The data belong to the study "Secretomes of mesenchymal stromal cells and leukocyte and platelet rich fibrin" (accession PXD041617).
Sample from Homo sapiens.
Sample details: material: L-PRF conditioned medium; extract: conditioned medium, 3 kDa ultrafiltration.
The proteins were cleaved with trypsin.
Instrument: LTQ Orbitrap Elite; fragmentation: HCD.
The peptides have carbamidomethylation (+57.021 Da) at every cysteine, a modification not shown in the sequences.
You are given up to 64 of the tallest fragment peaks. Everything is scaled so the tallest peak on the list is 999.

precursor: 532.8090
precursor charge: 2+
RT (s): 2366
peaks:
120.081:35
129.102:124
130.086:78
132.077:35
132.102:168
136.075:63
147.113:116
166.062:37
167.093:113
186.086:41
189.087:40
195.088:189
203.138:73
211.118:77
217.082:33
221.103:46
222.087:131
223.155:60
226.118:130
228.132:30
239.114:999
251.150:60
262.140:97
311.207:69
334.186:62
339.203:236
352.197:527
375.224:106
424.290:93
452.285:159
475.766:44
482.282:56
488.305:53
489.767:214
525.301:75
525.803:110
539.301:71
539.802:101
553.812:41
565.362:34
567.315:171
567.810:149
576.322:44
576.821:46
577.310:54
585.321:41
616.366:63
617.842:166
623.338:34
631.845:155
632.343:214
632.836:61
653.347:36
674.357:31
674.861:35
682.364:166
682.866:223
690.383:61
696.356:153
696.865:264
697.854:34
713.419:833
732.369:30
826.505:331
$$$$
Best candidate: THLPGALLDK
How sure: 0.99
Molecular formula: C48H81N13O14; Calculated mass: 1063.6026 Da; Protein match: Platelet glycoprotein V (GP5, P40197); Taxon: Homo sapiens; Specificity: one end was not made by the enzyme; Order not shown by the fragments: G5-A6
Explained peaks:
ion	m/z
y1	147.11
y2	262.14
y3	375.22
y4	488.31
y6	616.37
y7	713.42
y8	826.51
y9^2	482.28
b2	239.11
b3	352.20
b6	577.31
y1-H2O	129.10
y1-NH3	130.09
b2-H2O	221.10
b3-H2O	334.19
a2	211.12
int. HL-CO	223.16
int. PGA	226.12
int. HL	251.15
int. LPGA	339.20
int. PGALL	452.29
int. PGALLD	567.32